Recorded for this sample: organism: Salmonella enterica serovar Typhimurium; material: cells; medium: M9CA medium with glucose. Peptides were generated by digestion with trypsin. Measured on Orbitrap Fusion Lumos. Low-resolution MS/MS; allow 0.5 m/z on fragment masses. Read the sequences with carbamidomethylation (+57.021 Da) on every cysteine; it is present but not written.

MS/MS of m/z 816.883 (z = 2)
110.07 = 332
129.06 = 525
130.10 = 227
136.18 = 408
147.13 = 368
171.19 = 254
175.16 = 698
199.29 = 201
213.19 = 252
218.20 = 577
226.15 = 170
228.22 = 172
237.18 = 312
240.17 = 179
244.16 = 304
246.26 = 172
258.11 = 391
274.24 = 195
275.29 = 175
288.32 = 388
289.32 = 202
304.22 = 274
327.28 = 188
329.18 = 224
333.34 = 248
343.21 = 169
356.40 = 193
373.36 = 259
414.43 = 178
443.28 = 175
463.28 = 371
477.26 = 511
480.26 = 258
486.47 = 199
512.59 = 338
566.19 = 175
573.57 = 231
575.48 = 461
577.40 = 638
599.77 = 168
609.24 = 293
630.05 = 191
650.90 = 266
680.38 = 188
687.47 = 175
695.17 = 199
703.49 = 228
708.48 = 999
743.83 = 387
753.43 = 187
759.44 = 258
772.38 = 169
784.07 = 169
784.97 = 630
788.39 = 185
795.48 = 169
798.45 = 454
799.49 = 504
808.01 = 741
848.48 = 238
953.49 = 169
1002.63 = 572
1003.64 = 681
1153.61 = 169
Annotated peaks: 147.13 = y1 +K; 218.20 = y2 +A; 333.34 = y3 +D; 480.26 = y4 +F; 609.24 = y5 +E; 680.38 = y6 +A; 759.44 = y13++; 373.36 = b3 +DRT; 575.48 = b5 +SD; 703.49 = b6 +Q; 953.49 = b8 +LH; 477.26 = b8++; 1153.61 = b10 +AE; 577.40 = b10++; 650.90 = b11++ +F; 708.48 = b12++ +D; 743.83 = b13++ +A; 129.06 = y1-H2O; 443.28 = b4-NH3; 798.45 = b7-H2O; 244.16 = a2; 808.01 = precursor-H2O++; 110.07 = imm(H)
Sequence: DRTSDQLHAEFDAK [0.99]
Elemental formula: C68H105N21O26; Calculated monoisotopic mass: 1631.7540 Da; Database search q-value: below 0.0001